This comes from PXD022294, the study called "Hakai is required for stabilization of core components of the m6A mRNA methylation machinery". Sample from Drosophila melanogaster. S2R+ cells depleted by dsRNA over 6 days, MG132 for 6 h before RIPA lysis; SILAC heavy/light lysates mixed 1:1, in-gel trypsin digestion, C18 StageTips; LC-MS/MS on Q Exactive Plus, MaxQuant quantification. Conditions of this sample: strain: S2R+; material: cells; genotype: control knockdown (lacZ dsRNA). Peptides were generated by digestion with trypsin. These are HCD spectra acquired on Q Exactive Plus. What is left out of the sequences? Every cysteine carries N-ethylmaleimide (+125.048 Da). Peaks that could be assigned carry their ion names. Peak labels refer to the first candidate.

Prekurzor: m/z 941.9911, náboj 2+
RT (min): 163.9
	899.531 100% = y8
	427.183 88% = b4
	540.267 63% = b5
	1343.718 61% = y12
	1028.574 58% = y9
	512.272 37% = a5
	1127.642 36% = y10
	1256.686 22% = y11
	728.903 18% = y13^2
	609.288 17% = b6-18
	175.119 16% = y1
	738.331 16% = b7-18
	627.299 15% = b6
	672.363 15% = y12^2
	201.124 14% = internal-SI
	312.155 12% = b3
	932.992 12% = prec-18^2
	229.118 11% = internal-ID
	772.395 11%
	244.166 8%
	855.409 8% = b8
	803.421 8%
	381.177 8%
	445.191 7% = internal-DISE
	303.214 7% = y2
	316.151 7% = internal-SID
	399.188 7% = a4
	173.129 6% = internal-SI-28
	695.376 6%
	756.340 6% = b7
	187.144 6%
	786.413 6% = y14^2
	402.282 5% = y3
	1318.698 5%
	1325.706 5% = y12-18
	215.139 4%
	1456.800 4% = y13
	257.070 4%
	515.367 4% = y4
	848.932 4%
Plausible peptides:
- [-17.0265]-QSIDISEVEPASEIVKR: 99%
Modifications: cyclisation to pyroglutamate on the N-terminus; Molecular formula: C81H135N21O30; Calculated monoisotopic mass: 1881.9684 Da; Precursor mass error: -0.4 ppm; Residues the ladder does not order: Q1-I3, P10-E13